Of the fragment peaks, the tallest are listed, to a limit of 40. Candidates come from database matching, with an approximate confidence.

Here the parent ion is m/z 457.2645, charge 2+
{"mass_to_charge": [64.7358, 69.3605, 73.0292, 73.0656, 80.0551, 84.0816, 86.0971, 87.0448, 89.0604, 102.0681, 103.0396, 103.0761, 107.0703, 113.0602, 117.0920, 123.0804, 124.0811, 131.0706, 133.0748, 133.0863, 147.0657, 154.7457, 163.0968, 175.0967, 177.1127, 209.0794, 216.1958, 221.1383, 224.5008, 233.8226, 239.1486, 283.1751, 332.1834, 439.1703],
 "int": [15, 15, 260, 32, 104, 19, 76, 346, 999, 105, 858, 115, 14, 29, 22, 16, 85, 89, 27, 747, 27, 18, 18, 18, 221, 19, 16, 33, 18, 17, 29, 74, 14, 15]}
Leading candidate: none found

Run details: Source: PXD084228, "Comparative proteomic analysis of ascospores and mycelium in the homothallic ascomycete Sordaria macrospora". Organism: Sordaria macrospora. The study compares the proteomes of wild-type Sordaria macrospora sexual spores (ascospores) and vegetative mycelium to understand spore stress resistance. Three biological replicates per stage were analysed by label-free quantitative LC-MS after gel fractionation of each sample. Mycelium (liquid SWG, 4 days) or ascospores (solid SWG, 9-12 days) ground in liquid nitrogen, lysed; 12% SDS-PAGE lanes cut into 6 slices, in-gel digestion, C18 STAGE tips; nanoLC C18 on Q Exactive HF, data-dependent top-10 HCD. Sample conditions: genotype: wild type; medium: SWG medium. Digestion enzyme: trypsin. Instrument = Q Exactive HF; fragmentation = HCD.